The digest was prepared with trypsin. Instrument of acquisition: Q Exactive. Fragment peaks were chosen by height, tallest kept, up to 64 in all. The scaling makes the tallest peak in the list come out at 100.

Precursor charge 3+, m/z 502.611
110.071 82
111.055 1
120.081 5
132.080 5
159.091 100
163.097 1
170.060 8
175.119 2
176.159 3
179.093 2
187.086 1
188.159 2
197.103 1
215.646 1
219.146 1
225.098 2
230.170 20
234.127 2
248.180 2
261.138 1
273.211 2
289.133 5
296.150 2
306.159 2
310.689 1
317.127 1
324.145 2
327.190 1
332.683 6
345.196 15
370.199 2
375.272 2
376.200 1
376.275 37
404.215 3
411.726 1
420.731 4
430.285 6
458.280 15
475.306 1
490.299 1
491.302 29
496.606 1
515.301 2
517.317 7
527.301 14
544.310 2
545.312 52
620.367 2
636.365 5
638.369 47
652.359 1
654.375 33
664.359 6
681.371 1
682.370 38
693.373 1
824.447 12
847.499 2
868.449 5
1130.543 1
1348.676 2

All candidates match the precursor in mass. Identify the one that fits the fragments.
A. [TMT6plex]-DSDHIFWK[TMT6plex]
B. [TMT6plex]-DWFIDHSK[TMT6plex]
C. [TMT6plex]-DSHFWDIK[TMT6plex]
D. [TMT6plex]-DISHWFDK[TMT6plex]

Candidate D.

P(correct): 99%
Assigned peaks: 376.28 (y1 +K[TMT6plex]), 491.30 (y2 +D), 638.37 (y3 +F), 824.45 (y4 +W), 345.20 (b1 +[TMT6plex]-D), 458.28 (b2 +I), 545.31 (b3 +S), 682.37 (b4 +H), 868.45 (b5 +W), 1130.54 (b7 +FD), 404.22 (y4-NH3++), 527.30 (b3-H2O), 664.36 (b4-H2O), 332.68 (b4-H2O++), 430.29 (a2), 517.32 (a3), 654.38 (a4), 496.61 (precursor-H2O+++), 197.10 (internal SH-CO), 225.10 (internal SH), 296.15 (internal HW-CO), 324.15 (internal HW), 110.07 (imm(H)), 120.08 (imm(F)), 159.09 (imm(W)), 230.17 (cleaved tag)